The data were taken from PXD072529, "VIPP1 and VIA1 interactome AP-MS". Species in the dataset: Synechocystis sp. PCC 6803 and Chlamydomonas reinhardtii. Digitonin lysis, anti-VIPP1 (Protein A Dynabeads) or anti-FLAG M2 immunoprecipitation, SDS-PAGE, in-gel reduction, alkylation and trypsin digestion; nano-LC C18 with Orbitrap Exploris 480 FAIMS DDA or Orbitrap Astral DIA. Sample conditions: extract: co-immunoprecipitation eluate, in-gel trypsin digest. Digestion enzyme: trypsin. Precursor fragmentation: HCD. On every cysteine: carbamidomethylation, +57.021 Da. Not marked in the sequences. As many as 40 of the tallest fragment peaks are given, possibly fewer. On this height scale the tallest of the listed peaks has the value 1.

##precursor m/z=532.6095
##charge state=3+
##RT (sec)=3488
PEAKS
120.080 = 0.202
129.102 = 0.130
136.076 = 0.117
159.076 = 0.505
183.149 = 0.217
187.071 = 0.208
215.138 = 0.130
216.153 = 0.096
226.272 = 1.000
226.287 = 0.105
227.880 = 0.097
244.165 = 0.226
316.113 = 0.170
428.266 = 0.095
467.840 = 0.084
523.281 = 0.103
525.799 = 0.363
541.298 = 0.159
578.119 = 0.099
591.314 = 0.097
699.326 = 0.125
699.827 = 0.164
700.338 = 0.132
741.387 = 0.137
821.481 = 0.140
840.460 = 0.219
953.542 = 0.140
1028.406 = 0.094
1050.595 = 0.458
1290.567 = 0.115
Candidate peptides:
- DAEVMPIVDRPEPK, 99%
PTMs: none
Theoretical neutral mass: 1594.8025 Da
Intensity explained: 45%
Cleavages seen: 8 of 13
Explained peaks:
- 244.165: y2
- 741.387: y6
- 840.460: y7
- 953.542: y8
- 1050.595: y9
- 525.799: y9^2
- 591.314: y10^2
- 187.071: b2
- 316.113: b3
- 129.102: y1-H2O
- 159.076: a2